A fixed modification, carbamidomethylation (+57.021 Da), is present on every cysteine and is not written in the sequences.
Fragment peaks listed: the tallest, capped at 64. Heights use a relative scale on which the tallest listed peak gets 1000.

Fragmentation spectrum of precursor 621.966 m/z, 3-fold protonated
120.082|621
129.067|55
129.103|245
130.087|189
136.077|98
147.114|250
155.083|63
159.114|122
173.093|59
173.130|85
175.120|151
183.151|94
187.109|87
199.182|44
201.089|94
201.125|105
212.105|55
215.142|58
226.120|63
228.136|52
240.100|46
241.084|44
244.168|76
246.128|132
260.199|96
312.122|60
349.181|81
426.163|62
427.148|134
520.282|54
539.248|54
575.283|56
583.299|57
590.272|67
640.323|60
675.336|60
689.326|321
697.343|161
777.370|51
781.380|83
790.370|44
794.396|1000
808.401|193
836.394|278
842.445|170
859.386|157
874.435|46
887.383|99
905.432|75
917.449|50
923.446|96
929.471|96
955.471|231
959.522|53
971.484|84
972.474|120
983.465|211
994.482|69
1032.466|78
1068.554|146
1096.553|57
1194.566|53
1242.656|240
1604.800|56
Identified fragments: 175.12 y1 +R; 349.18 y3 +SS; 583.30 y5 +PH; 640.32 y6 +G; 697.34 y7 +G; 794.40 y8 +P; 923.45 y9 +E; 994.48 y10 +A; 1194.57 y12 +EA; 777.37 y8-NH3; 905.43 y9-H2O; 240.10 b2-H2O; 241.08 b2-NH3; 312.12 b3-NH3; 426.16 b4-H2O; 427.15 b4-NH3; 539.25 b5-H2O; 781.38 b7-H2O; 836.39 b17-H2O++; 212.11 int. PGG
Match: QEADLIEAAEPGGPHSSR [near certain, 99%]
Modified residues: none
Elemental formula: C77H122N24O30
Backbone bonds with an ion: 9 of 17
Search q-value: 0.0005
From protein: Ankyrin repeat and LEM domain-containing protein 2 (ANKLE2, Q86XL3)

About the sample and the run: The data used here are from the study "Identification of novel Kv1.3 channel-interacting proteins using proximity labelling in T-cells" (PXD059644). The biological material was derived from Homo sapiens. Proximity-labelling proteomics to find proteins interacting with the Kv1.3 potassium channel in Jurkat T cells. TurboID was fused to the N or C terminus of Kv1.3, or to a C-terminal fusion lacking the PDZ-binding motif, and stably expressed. Biotinylated proteins (streptavidin pull-down) and whole-cell proteomes were compared with untransduced control cells (n=3 per group). The sample: strain: Jurkat clone E6-1; material: cells; medium: RPMI-1640 with 10% FBS. Enzyme used for proteolysis: trypsin. What were the spectra measured on? Q Exactive. Processing: isotope clusters collapsed and converted to charge 1; other peaks left as measured.